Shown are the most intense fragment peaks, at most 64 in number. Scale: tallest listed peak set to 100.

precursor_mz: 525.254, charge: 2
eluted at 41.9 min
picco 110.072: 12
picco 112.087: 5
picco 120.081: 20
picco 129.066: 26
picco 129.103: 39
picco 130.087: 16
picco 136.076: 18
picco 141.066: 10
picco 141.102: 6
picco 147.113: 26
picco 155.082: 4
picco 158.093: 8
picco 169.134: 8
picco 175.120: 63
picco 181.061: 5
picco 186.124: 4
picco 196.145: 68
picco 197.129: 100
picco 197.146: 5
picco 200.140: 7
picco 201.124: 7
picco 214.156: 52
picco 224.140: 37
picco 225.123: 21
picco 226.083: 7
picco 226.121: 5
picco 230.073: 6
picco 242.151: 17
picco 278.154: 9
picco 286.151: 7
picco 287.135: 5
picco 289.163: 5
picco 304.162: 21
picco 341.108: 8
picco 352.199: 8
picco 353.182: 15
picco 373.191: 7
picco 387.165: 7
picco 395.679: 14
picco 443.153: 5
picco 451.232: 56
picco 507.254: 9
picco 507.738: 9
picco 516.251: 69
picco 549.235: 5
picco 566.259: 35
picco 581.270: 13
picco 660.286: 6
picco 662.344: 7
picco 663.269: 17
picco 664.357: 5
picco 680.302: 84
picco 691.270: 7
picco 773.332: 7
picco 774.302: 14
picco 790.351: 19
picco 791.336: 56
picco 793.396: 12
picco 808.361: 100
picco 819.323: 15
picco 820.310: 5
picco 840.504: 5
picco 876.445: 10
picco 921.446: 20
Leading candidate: QLQNDFER
Conf.: very strong, 99%
Other possibilities: none found
Calculated mass: 1048.4938 Da | Matched intensity: 59% | Neutral mass: 1048.493 Da
Labelled peaks:
picco 110.072: 12 none
picco 112.087: 5 imm. R-NH3
picco 120.081: 20 imm. F
picco 129.066: 26 none
picco 129.103: 39 none
picco 130.087: 16 none
picco 136.076: 18 none
picco 141.066: 10 none
picco 141.102: 6 none
picco 147.113: 26 none
picco 155.082: 4 none
picco 158.093: 8 y1-NH3
picco 169.134: 8 none
picco 175.120: 63 y1
picco 181.061: 5 none
picco 186.124: 4 none
picco 196.145: 68 none
picco 197.129: 100 none
picco 197.146: 5 none
picco 200.140: 7 none
picco 201.124: 7 none
picco 214.156: 52 a2
picco 224.140: 37 b2-H2O
picco 225.123: 21 b2-NH3
picco 226.083: 7 none
picco 226.121: 5 none
picco 230.073: 6 none
picco 242.151: 17 b2
picco 278.154: 9 none
picco 286.151: 7 y2-H2O
picco 287.135: 5 y2-NH3
picco 289.163: 5 none
picco 304.162: 21 y2
picco 341.108: 8 none
picco 352.199: 8 b3-H2O
picco 353.182: 15 b3-NH3
picco 373.191: 7 none
picco 387.165: 7 none
picco 395.679: 14 y6-H2O 2+
picco 443.153: 5 none
picco 451.232: 56 y3
picco 507.254: 9 none
picco 507.738: 9 none
picco 516.251: 69 precursor-H2O 2+
picco 549.235: 5 y4-NH3
picco 566.259: 35 y4
picco 581.270: 13 b5-H2O
picco 660.286: 6 none
picco 662.344: 7 none
picco 663.269: 17 y5-NH3
picco 664.357: 5 none
picco 680.302: 84 y5
picco 691.270: 7 none
picco 773.332: 7 none
picco 774.302: 14 none
picco 790.351: 19 y6-H2O
picco 791.336: 56 y6-NH3
picco 793.396: 12 none
picco 808.361: 100 y6
picco 819.323: 15 none
picco 820.310: 5 none
picco 840.504: 5 none
picco 876.445: 10 none
picco 921.446: 20 y7

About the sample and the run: This sample is of Bombyx mori origin. The sample: material: whole animal; time: pupa, day 3 post-pupation; stage: pupa. The protease here was trypsin. Instrument = Orbitrap Exploris 480; fragmentation = HCD.